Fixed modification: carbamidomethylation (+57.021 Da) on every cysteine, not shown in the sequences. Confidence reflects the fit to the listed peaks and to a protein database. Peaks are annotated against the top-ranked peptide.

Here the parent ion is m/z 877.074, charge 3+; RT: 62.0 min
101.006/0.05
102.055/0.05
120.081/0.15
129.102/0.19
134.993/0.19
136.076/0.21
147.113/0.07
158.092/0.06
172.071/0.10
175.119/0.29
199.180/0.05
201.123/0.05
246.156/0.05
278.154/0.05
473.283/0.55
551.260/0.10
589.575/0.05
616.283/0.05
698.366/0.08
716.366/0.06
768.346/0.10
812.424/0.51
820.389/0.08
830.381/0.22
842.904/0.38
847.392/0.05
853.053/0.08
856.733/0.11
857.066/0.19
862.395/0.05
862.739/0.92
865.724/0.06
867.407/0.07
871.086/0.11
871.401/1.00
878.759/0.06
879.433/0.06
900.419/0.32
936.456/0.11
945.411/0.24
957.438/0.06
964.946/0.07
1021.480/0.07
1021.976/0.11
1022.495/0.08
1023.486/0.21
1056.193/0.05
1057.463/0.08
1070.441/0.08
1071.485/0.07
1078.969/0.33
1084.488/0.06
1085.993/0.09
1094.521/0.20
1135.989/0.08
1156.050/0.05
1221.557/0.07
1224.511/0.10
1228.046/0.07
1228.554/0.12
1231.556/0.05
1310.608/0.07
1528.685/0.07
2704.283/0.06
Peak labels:
mz,ion
175.119,y1
246.156,y2
473.283,y4
716.366,y6
879.433,y7
936.456,y8
1023.486,y9
1094.521,y10
1310.608,y12
1528.685,y14
842.904,y15^2
900.419,y16^2
964.946,y17^2
1021.480,y18^2
1085.993,y19^2
172.071,b1
830.381,b6
945.411,b7
551.260,b8^2
768.346,b12^2
847.392,b14^2
957.438,b16^2
1078.969,b18^2
1135.989,b19^2
1228.046,b21^2
158.092,y1-NH3
698.366,y6-H2O
862.395,y7-NH3
1084.488,b8-NH3
1231.556,b9-NH3
616.283,b9-NH3^2
1070.441,b18-NH3^2
871.401,precursor-NH3^3
102.055,imm(E)
120.081,imm(F)
136.076,imm(Y)
1021.976,y18^2 M+1
1228.554,b21^2 M+1
Peptide matches: {"[Carbamyl]-QMRELEDRFASEASGYQDNIAR": "99%"}
Mods: carbamylation on the N-terminus | Formula: C108H169N35O40S | Explained intensity: 63% | Cleavages seen: 17 of 21 | From protein: Desmin (DES, P17661) | Organism: Homo sapiens

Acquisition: The sample was prepared from Homo sapiens. Recorded for this sample: run type: fraction series; material: ureter tissue; clinical group: healthy; extract: whole tissue protein extract, OFFGel isoelectric focusing prefractionation, tryptic digest; method: Q Exactive, 120 min reversed-phase gradient, DDA; fraction: OFFGel fraction 3. Digestion enzyme: trypsin. Fragmentation mode: HCD.